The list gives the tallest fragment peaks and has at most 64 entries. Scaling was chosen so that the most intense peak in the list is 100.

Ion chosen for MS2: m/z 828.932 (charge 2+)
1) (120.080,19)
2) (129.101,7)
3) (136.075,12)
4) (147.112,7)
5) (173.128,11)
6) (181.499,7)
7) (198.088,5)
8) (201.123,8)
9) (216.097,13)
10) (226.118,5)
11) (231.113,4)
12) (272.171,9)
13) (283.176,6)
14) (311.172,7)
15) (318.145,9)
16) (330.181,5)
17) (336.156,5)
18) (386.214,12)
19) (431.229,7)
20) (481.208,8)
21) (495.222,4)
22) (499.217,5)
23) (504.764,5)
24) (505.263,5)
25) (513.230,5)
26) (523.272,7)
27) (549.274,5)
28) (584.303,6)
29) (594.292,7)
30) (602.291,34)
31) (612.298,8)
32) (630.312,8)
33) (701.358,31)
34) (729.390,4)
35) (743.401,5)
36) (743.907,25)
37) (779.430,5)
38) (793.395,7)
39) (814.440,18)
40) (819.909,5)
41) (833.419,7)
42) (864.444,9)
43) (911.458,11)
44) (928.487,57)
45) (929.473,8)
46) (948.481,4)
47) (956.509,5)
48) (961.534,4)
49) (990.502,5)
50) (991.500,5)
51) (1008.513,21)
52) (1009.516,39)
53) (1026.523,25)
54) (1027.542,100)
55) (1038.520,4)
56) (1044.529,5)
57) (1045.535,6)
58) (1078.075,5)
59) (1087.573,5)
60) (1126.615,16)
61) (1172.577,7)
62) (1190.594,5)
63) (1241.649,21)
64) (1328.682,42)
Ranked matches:
  GASISDVVNLVSENPR, probability 0.99
Modified residues: none | Elemental formula: C69H117N21O26 | Calculated mass: 1655.8479 Da | Matched intensity: 54% | Backbone bonds with an ion: 11 of 15 | Protein match: mTERF protein (KIW84_014245, A0A9D5BML4) | Protein's organism: Pisum sativum
Ions assigned:
1) (120.080,19) n/a
2) (129.101,7) n/a
3) (136.075,12) n/a
4) (147.112,7) n/a
5) (173.128,11) internal-SI-CO
6) (181.499,7) n/a
7) (198.088,5) b3-H2O+
8) (201.123,8) internal-SI
9) (216.097,13) b3+
10) (226.118,5) n/a
11) (231.113,4) n/a
12) (272.171,9) y2+
13) (283.176,6) n/a
14) (311.172,7) b4-H2O+
15) (318.145,9) n/a
16) (330.181,5) n/a
17) (336.156,5) n/a
18) (386.214,12) y3+
19) (431.229,7) n/a
20) (481.208,8) n/a
21) (495.222,4) n/a
22) (499.217,5) n/a
23) (504.764,5) n/a
24) (505.263,5) n/a
25) (513.230,5) b6-H2O+
26) (523.272,7) n/a
27) (549.274,5) n/a
28) (584.303,6) n/a
29) (594.292,7) n/a
30) (602.291,34) y5+
31) (612.298,8) b7-H2O+
32) (630.312,8) b7+
33) (701.358,31) y6+
34) (729.390,4) b8+
35) (743.401,5) n/a
36) (743.907,25) n/a
37) (779.430,5) n/a
38) (793.395,7) n/a
39) (814.440,18) y7+
40) (819.909,5) n/a
41) (833.419,7) n/a
42) (864.444,9) n/a
43) (911.458,11) y8-NH3+
44) (928.487,57) y8+
45) (929.473,8) n/a
46) (948.481,4) n/a
47) (956.509,5) b10+
48) (961.534,4) n/a
49) (990.502,5) n/a
50) (991.500,5) n/a
51) (1008.513,21) n/a
52) (1009.516,39) n/a
53) (1026.523,25) n/a
54) (1027.542,100) y9+
55) (1038.520,4) n/a
56) (1044.529,5) n/a
57) (1045.535,6) n/a
58) (1078.075,5) n/a
59) (1087.573,5) n/a
60) (1126.615,16) y10+
61) (1172.577,7) n/a
62) (1190.594,5) n/a
63) (1241.649,21) y11+
64) (1328.682,42) y12+

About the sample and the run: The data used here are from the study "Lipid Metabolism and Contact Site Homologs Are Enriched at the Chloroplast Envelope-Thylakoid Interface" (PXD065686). The origin of the sample is Lathyrus oleraceus. Recorded for this sample: material: chloroplast membrane fraction; extract: sucrose gradient membrane fraction, in-gel tryptic digest. Cleavage enzyme: trypsin. Measurements were performed with Orbitrap Eclipse as the instrument.